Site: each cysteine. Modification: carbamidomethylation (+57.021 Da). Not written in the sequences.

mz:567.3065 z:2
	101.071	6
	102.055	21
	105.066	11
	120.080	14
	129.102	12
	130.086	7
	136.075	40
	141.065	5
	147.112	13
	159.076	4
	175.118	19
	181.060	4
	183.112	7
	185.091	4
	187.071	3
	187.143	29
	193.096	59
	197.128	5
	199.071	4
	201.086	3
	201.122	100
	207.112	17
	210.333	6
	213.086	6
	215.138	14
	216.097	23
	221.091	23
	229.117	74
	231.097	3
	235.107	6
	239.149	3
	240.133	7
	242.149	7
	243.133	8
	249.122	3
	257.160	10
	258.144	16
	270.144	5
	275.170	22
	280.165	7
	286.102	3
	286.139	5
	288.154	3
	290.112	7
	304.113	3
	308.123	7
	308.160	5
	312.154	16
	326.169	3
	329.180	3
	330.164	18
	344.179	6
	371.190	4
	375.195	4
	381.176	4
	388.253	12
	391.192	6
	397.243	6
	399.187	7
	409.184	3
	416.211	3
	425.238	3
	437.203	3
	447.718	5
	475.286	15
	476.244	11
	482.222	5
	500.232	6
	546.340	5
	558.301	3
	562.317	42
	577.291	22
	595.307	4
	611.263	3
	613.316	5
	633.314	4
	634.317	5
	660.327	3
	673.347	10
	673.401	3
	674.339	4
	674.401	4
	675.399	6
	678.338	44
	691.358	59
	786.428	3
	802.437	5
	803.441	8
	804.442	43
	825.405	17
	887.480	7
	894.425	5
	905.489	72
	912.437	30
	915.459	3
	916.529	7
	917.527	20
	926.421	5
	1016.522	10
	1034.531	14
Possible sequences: {"VETLESSLQK": 0.99}
Modified residues: none
Molecular formula: C48H84N12O19
Calculated monoisotopic mass: 1132.5976 Da
Share of listed intensity explained: 55%
Cleavages seen: 9 of 9
Neutral mass: 1132.598 Da
Order taken from the database: none
Fragment assignments: a2 = 201.12, b2 = 229.12, y8 = 905.49, y6 = 691.36, y7 = 804.44, y5 = 562.32, TL-CO internal = 187.14, y2 = 275.17, E immonium = 102.06, b3 = 330.16, y2-NH3 = 258.14, b3-H2O = 312.15, y4 = 475.29, TL internal = 215.14, y9 = 1034.53, y1 = 147.11, y1-H2O = 129.10, y3 = 388.25, y2-H2O = 257.16, y6-H2O = 673.35, y9-H2O = 1016.52, LE internal = 243.13, LQ internal = 242.15, y8-H2O = 887.48, y1-NH3 = 130.09, ETL internal = 344.18, ET-H2O internal = 213.09, Q immonium = 101.07, TL-H2O internal = 197.13, SSL-H2O internal = 270.14, SLQ internal = 329.18, ETL-H2O internal = 326.17, ESS-H2O internal = 286.10, ET internal = 231.10, SSL internal = 288.15, y7-H2O = 786.43, b4-H2O = 425.24, precursor-H2O(2+) = 558.30, ESS internal = 304.11, SSLQ internal = 416.21
Probably mixed in: GYSFTTTAER (2+), giving y1 = 175.12, b2 = 221.09, b3 = 308.12, y3 = 375.20, y4 = 476.24, y5 = 577.29, y6 = 678.34, y7 = 825.41, y8 = 912.44

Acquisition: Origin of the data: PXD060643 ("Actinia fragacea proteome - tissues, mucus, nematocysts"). The sample under study is from Actinia fragacea. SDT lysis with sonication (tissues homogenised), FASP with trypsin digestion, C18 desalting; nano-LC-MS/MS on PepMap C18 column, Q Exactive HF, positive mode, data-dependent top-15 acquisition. The sample: extract: SDT buffer protein extract, trypsin digest. Digested with trypsin. Source instrument: Q Exactive HF.